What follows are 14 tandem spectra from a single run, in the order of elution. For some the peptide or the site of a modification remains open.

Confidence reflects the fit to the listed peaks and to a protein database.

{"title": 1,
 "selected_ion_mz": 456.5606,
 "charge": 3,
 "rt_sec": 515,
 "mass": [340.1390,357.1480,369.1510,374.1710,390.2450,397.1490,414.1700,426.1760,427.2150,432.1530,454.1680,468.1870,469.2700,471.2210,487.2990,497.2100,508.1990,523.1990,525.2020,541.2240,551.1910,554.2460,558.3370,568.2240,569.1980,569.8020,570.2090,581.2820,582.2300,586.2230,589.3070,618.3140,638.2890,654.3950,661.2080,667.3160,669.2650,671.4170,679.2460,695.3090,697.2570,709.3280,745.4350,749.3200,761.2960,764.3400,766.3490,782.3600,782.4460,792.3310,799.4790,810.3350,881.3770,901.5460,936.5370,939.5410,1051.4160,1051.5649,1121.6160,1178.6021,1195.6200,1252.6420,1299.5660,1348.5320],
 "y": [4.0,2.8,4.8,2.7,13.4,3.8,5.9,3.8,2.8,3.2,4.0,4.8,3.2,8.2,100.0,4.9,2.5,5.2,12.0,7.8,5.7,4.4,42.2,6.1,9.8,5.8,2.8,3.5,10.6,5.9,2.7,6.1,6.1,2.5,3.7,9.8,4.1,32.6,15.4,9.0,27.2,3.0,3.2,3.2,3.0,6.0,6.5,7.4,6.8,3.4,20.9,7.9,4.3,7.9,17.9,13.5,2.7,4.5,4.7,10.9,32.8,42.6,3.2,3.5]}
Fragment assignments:
390.2450  y3 +SKR
487.2990  y4 +P
558.3370  y5 +A
671.4170  y6 +I
799.4790  y7 +Q
936.5370  y8 +H
1051.5649  y9 +D
569.8020  y10 2+ +S
1195.6200  y11 +G
1252.6420  y12 +G
569.1980  b6
697.2570  b7 +Q
810.3350  b8 +I
881.3770  b9 +A
654.3950  y6-NH3
782.4460  y7-NH3
1178.6021  y11-NH3
589.3070  y11-H2O 2+
618.3140  y12-NH3 2+
551.1910  b6-H2O
679.2460  b7-H2O
792.3310  b8-H2O
397.1490  internal GSDH
468.1870  internal SDHQ
Shortlist: {"N[+0.9840]GGSDHQIAPSKR": "98%"}
Molecular formula: C55H90N20O21; Share of listed intensity explained: 67%; Precursor neutral mass: 1366.660 Da

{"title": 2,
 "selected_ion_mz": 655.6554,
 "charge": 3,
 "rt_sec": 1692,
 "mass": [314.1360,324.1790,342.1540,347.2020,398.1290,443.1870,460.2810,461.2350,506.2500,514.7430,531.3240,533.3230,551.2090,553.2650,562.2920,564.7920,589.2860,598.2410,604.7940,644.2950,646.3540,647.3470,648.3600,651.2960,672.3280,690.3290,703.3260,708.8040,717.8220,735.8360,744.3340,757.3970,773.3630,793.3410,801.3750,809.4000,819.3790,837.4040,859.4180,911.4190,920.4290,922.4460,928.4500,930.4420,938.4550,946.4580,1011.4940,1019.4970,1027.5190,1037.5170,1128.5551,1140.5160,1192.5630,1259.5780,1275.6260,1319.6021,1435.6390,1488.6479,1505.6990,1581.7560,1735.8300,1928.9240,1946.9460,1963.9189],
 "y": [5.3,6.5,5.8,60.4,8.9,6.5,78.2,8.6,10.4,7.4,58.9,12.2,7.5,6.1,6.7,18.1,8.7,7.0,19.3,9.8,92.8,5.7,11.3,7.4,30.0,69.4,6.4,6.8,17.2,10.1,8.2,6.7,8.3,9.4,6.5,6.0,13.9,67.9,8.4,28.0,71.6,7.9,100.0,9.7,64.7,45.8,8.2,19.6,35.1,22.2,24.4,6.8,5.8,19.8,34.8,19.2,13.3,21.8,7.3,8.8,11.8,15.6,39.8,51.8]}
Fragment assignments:
347.2020  y3 +ATR
460.2810  y4 +L
531.3240  y5 +A
646.3540  y6 +D
757.3970  y7 +Q[-17.0265]
928.4500  y9 +NG
1027.5190  y10 +V
1128.5551  y11 +T
564.7920  y11 2+
1275.6260  y12 +F
1735.8300  y16
690.3290  b6
837.4040  b7 +F
938.4550  b8 +T
1037.5170  b9 +V
604.7940  b11 2+ +NG
1319.6021  b12 +Q[-17.0265]
717.8220  b13 2+ +D
1505.6990  b14 +A
911.4190  y9-NH3
859.4180  y16-H2O 2+
672.3280  b6-H2O
819.3790  b7-H2O
920.4290  b8-H2O
1019.4970  b9-H2O
651.2960  b12-H2O 2+
708.8040  b13-H2O 2+
1488.6479  b14-NH3
744.3340  b14-H2O 2+
801.3750  b15-NH3 2+
809.4000  a7
398.1290  internal NGQ[-17.0265]D
Shortlist: {"TKETTEFTVNGQ[-17.0265]DALATR": "70%", "TKETTEFTVN[-17.0265]GQDALATR": "5%", "none of these": "25%"}
The doubt is over which residue is modified.
Precursor neutral mass: 1963.944 Da

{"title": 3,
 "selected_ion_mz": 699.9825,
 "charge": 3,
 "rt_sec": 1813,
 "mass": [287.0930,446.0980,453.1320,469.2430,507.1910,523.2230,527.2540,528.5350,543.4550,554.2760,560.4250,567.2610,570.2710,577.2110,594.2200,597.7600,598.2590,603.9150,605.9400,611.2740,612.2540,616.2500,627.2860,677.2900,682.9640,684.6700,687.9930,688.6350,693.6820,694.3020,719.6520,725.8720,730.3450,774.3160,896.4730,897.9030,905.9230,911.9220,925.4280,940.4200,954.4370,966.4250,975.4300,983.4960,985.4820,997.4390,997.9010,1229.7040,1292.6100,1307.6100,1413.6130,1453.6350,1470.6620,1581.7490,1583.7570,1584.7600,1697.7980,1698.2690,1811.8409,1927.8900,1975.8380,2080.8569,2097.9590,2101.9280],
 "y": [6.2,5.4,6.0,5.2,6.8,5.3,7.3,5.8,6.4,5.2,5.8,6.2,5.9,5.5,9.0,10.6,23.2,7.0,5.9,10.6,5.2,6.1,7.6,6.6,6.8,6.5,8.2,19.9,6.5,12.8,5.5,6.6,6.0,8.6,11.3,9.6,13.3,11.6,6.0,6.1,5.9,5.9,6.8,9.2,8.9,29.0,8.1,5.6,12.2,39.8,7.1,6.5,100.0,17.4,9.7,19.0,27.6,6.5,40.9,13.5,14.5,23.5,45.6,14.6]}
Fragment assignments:
597.7600  y9 2+
1307.6100  y10 +I
1470.6620  y11 +Y
1583.7570  y12 +L
1697.7980  y13 +N
1811.8409  y14 +N
287.0930  b3 +DGN
1453.6350  y11-NH3
897.9030  y14-NH3 2+
954.4370  y15-H2O 2+
774.3160  b7-NH3
1413.6130  b12-H2O
694.3020  precursor-NH3 3+
Shortlist: {"DGNNNLYIN[+0.9840]HQFNYENK": "15%", "DGNNNLYINHQFNYEN[+0.9840]K": "10%", "DGNNNLYINHQFN[+0.9840]YENK": "10%", "none of these": "65%"}
The doubt is over which residue is modified.
Precursor neutral mass: 2096.926 Da

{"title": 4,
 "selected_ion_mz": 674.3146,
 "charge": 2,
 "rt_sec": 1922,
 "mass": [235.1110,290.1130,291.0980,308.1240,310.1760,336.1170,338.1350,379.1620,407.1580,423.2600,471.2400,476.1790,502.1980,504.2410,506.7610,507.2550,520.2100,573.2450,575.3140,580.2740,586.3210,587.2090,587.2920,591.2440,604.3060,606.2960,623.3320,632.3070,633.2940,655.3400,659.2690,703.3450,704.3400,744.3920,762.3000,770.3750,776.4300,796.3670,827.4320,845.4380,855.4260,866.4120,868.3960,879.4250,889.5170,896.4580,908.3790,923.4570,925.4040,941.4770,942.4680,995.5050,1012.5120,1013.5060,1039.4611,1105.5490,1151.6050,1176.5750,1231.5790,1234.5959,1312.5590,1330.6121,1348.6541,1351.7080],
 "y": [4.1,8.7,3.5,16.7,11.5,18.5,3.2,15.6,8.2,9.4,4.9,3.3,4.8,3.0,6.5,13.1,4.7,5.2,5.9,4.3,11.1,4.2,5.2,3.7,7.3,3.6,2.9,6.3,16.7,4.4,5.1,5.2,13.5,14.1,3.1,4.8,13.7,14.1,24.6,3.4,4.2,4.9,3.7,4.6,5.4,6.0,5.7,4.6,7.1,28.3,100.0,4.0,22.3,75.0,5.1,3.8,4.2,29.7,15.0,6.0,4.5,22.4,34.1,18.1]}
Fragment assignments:
310.1760  y2 +YK
423.2600  y3 +L
586.3210  y4 +Y
744.3920  y6 +AS
845.4380  y7 +T
942.4680  y8 +N[-17.0265]
1013.5060  y9 +A
507.2550  y9 2+
1176.5750  y10 +Y
762.3000  b8
655.3400  y5-H2O
827.4320  y7-H2O
580.2740  y10-NH3 2+
587.2090  b6-NH3
Shortlist: {"NGYAN[-17.0265]TASYLYK": "75%", "none of these": "25%"}
Precursor neutral mass: 1346.615 Da

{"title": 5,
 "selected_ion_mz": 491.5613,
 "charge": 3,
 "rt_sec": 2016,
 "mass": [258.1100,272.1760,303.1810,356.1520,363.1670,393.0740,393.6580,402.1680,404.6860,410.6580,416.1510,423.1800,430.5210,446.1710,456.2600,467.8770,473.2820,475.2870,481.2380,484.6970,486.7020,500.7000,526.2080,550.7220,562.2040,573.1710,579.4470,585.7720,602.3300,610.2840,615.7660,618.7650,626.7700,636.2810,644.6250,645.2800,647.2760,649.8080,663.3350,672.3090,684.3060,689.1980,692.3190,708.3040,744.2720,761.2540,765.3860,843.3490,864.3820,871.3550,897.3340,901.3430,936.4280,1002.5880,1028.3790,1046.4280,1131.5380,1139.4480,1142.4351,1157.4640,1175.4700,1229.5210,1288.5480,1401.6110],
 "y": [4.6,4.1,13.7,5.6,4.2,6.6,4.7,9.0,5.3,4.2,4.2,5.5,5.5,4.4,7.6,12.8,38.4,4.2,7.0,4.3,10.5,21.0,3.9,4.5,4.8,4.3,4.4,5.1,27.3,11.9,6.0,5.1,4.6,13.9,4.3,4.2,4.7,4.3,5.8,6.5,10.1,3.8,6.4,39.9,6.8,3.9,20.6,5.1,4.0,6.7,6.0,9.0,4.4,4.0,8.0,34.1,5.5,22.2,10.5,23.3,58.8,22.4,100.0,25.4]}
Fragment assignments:
303.1810  y2 +QR
473.2820  y4 +GL
602.3300  y5 +E
765.3860  y6 +Y
1046.4280  y9 +AGD[+37.9469]
1175.4700  y10 +E
1288.5480  y11 +L
1401.6110  y12 +L
871.3550  b8
456.2600  y4-NH3
901.3430  y7-NH3
1157.4640  y10-H2O
692.3190  y12-H2O 2+
258.1100  internal EAG
Shortlist: {"ALLEAGDYEGLQR with a calcium ion in place of two protons (+37.947 Da); the site is not settled": "90%"}
Species: Flavobacterium johnsoniae; Precursor neutral mass: 1471.662 Da

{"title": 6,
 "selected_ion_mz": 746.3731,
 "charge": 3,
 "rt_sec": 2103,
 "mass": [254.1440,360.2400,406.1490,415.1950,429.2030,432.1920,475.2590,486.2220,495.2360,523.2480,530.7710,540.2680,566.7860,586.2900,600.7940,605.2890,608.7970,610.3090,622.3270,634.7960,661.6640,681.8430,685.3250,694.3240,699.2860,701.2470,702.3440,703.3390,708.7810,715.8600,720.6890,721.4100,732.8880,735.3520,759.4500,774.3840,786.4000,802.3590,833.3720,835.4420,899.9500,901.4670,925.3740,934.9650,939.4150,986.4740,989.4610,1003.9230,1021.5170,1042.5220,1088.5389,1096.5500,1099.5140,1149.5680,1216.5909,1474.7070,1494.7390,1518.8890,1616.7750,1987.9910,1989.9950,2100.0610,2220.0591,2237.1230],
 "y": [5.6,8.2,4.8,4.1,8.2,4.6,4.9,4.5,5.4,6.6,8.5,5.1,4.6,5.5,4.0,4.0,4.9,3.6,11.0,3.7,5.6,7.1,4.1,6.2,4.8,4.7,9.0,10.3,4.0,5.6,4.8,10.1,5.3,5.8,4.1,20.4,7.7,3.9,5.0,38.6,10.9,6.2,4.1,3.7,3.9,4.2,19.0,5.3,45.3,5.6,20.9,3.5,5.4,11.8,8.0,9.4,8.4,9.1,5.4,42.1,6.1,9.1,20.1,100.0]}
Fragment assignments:
360.2400  y2 +K[+57.0215]R
475.2590  y3 +D
622.3270  y4 +F
721.4100  y5 +V
835.4420  y6 +N
1021.5170  y7 +W
1149.5680  y8 +Q
681.8430  y10 2+ +NV
899.9500  y14 2+
2100.0610  y17 +LTS
540.2680  b5
703.3390  b6 +Y
774.3840  b7 +A
989.4610  b9 +TN
495.2360  b9 2+
1088.5389  b10 +V
1216.5909  b11 +Q
608.7970  b11 2+
566.7860  y8-NH3 2+
934.9650  y15-NH3 2+
685.3250  b6-H2O
429.2030  b8-H2O 2+
Shortlist: {"HLTSTYATNVQWNVFDK[+57.0215]R": "70%", "none of these": "30%"}
Precursor neutral mass: 2236.097 Da

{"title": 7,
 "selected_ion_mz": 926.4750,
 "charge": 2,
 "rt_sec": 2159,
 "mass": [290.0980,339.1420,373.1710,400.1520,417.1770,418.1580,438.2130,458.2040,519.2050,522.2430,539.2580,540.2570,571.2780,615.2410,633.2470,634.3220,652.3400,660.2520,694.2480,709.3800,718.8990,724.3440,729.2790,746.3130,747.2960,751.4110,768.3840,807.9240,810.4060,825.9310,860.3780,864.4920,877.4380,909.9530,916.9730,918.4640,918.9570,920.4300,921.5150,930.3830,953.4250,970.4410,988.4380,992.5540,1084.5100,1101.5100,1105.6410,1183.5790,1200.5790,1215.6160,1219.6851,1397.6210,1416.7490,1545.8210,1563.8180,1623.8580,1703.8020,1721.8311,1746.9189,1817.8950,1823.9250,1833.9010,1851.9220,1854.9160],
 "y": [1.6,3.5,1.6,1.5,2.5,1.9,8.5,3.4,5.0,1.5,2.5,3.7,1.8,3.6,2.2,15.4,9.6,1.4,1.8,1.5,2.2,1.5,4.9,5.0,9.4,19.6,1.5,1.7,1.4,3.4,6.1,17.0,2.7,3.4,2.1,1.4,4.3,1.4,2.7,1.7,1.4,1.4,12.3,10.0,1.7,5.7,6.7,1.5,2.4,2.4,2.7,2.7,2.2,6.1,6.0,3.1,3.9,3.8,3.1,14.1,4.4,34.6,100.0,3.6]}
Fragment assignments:
290.0980  y3 +SN[-17.0265]S
418.1580  y4 +Q
519.2050  y5 +T
633.2470  y6 +N
747.2960  y7 +N
860.3780  y8 +I
988.4380  y10 +GA
1101.5100  y11 +L
1200.5790  y12 +V
825.9310  y16 2+
339.1420  b3 +SNH
438.2130  b4 +V
539.2580  b5 +T
652.3400  b6 +I
751.4110  b7 +V
864.4920  b8 +L
921.5150  b9 +G
992.5540  b10 +A
1105.6410  b11 +I
1219.6851  b12 +N
400.1520  y4-H2O
615.2410  y6-H2O
729.2790  y7-H2O
1084.5100  y11-NH3
1183.5790  y12-NH3
634.3220  b6-H2O
1416.7490  b14-H2O
709.3800  b14-NH3 2+
1545.8210  b15-NH3
1851.9220  precursor
Shortlist: {"SNHVTIVLGAINNTQSN[-17.0265]S": "20%", "SNHVTIVLGAINNTQ[-17.0265]SNS": "10%", "SNHVTIVLGAINN[-17.0265]TQSNS": "5%", "none of these": "65%"}
The doubt is over which residue is modified.
Precursor neutral mass: 1850.935 Da

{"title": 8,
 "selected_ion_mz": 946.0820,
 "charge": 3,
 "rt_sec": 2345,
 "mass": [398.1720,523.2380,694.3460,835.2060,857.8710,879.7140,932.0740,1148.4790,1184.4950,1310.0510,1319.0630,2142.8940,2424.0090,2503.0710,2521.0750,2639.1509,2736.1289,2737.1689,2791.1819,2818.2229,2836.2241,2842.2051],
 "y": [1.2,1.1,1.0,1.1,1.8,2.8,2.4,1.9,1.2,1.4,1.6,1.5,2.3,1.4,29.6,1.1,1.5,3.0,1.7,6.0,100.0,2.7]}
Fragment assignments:
694.3460  y6
1148.4790  y20 2+
2424.0090  y22 +GA
2521.0750  y23 +P
2737.1689  y25 +TD
2142.8940  b20
1310.0510  b24 2+
2503.0710  y23-H2O
2836.2241  precursor
Shortlist: {"VTDPGATDVNLDGFSSVYEHPEYSAK and a calcium ion in place of two protons (+37.947 Da), position not fixed by the fragments": "40%", "none of these": "60%"}
Precursor neutral mass: 2835.224 Da

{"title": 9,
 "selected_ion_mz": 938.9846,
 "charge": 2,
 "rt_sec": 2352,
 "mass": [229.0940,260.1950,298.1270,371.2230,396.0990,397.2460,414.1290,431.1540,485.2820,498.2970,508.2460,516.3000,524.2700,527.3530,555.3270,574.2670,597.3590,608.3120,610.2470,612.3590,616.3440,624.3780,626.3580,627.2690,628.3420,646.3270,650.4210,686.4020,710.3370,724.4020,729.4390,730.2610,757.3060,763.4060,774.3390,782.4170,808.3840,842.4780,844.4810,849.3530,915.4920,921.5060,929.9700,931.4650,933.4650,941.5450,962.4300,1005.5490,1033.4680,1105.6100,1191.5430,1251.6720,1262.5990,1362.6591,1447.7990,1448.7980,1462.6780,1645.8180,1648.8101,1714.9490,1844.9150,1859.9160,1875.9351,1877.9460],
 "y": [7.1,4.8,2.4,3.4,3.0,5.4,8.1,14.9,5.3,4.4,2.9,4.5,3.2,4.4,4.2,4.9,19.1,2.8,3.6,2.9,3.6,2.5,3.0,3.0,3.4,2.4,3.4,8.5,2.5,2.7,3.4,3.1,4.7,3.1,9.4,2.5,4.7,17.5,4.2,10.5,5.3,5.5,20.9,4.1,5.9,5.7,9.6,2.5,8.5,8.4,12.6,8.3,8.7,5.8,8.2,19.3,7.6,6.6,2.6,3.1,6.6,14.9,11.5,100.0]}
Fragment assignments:
849.3530  y7
962.4300  y8 +I
1033.4680  y9 +A
1191.5430  y11 +GT
1262.5990  y12 +A
1462.6780  y14 +TV
516.3000  b5
686.4020  b7 +VA
844.4810  b9 +GT
1645.8180  b16
397.2460  b4-H2O
498.2970  b5-H2O
597.3590  b6-H2O
929.9700  precursor-H2O 2+
Shortlist: {"ITTVTVAGTAIDC[+57.0215]LNN[+0.9840]GR": "65%", "ITTVTVAGTAIDC[+57.0215]LN[+0.9840]NGR": "15%", "none of these": "20%"}
The doubt is over which residue is modified.
Precursor neutral mass: 1875.955 Da

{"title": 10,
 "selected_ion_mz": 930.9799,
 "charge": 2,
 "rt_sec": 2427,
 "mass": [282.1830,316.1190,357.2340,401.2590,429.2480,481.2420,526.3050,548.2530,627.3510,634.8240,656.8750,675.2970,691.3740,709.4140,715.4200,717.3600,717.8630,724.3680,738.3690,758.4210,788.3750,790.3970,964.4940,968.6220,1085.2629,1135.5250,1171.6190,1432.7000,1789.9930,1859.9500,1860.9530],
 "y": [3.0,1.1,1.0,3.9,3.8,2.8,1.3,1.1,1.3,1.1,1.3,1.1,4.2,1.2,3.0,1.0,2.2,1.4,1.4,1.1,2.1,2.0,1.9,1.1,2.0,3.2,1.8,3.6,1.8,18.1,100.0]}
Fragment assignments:
481.2420  y4
691.3740  y6 +PI
1135.5250  y11
1432.7000  y14 +PTV
790.3970  y15 2+ +F
282.1830  b3 +APL
429.2480  b4 +F
526.3050  b5 +P
627.3510  b6 +T
1860.9530  precursor
Shortlist: {"APLFPTVN[+0.9840]GSGQPINYGK": "75%", "APLFPTVNGSGQ[+0.9840]PINYGK": "10%", "none of these": "15%"}
The doubt is over which residue is modified.
Species: Flavobacterium johnsoniae; Precursor neutral mass: 1859.945 Da

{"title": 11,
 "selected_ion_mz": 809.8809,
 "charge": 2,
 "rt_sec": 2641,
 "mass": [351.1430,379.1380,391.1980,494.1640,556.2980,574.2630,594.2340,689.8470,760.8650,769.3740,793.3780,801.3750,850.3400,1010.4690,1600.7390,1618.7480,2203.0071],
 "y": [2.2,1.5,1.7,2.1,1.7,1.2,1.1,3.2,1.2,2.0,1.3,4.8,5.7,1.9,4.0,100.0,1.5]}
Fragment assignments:
379.1380  b4
494.1640  b5 +D
850.3400  b8 +ENL
391.1980  y3-NH3
351.1430  a4
801.3750  precursor-NH3 2+
1618.7480  precursor
Shortlist: {"SN[-17.0265]GHDENLTLFNFK": "35%", "none of these": "65%"}
Precursor neutral mass: 1617.747 Da

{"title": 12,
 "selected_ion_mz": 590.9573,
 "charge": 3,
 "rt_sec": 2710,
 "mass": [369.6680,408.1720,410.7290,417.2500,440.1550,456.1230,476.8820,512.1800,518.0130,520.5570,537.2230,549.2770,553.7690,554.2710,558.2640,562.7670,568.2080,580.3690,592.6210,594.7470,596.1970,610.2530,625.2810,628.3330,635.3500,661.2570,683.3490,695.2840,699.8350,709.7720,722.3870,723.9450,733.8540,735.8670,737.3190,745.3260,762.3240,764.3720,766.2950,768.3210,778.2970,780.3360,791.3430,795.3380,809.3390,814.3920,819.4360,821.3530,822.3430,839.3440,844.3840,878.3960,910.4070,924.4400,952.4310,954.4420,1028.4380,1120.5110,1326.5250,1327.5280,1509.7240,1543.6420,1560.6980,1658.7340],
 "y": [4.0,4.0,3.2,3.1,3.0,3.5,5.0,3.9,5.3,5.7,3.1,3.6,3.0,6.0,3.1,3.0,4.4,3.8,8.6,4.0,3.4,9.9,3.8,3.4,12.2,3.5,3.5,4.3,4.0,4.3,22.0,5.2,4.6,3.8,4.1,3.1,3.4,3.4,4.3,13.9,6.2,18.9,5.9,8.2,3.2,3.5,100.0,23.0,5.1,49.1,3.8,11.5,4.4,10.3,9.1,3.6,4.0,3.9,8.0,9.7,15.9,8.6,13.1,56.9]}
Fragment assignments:
417.2500  y3 +IER
635.3500  y5 +FA
722.3870  y6 +S
819.4360  y7 +P
735.8670  y13 2+
764.3720  y14 2+ +G
768.3210  b8
839.3440  b9 +A
952.4310  b10 +I
1509.7240  y14-H2O
821.3530  b9-H2O
924.4400  a10
Shortlist: {"GSVGTDLNAIPSFAIER, carrying an aluminium ion in place of three protons (+23.958 Da) at an undetermined site": "90%"}
Precursor neutral mass: 1769.850 Da

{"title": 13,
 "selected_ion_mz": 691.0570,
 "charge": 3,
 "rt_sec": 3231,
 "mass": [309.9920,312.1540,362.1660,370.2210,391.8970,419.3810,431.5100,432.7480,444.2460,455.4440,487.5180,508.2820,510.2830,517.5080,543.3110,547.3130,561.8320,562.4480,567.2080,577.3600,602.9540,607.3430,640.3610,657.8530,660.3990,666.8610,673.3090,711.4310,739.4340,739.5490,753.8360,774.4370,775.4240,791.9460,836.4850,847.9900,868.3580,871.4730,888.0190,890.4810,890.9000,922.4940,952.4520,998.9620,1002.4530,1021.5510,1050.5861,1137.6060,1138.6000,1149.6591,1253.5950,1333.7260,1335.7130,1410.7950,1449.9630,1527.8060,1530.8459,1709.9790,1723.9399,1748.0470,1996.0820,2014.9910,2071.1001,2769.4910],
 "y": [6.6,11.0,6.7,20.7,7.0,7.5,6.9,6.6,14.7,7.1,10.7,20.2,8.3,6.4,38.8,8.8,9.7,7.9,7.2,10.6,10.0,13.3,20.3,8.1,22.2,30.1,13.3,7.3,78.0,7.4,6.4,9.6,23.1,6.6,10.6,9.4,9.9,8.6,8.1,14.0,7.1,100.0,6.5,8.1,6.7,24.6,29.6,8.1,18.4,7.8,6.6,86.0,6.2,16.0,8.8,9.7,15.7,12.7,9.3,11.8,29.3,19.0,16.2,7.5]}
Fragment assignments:
547.3130  y5
660.3990  y6 +I
775.4240  y7 +N[+0.9840]
922.4940  y8 +F
1021.5510  y9 +V
666.8610  y12 2+ +PVD
444.2460  b4
543.3110  b5 +V
640.3610  b6 +P
739.4340  b7 +V
370.2210  b7 2+
836.4850  b8 +P
1050.5861  b10 +VD
1149.6591  b11 +V
657.8530  y12-H2O 2+
312.1540  internal DVP
607.3430  internal PVPVDV
Shortlist: {"VKTDVPVPVDVFN[+0.9840]IADITK": "90%"}
Molecular formula: C95H155N21O30; Share of listed intensity explained: 46%; Precursor neutral mass: 2070.149 Da

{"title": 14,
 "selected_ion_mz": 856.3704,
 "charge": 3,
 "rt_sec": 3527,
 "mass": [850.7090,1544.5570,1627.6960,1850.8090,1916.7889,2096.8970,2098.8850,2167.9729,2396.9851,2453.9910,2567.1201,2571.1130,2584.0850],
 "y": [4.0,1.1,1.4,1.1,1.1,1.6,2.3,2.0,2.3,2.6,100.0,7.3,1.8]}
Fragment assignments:
1850.8090  y16
2096.8970  y18 +DM
2167.9729  y19 +A
2396.9851  y21 +DN
2453.9910  y22 +G
1916.7889  b17
850.7090  precursor-NH3 3+
Shortlist: {"LGDNADMAMIELVDFNELYNGGK with a calcium ion in place of two protons (+37.947 Da) (unlocalised)": "35%", "none of these": "65%"}
Precursor neutral mass: 2566.089 Da

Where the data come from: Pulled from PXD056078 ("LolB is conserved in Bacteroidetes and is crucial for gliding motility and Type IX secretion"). organism=Flavobacterium johnsoniae. Proteolysis was carried out with trypsin. Instrument | timsTOF Pro.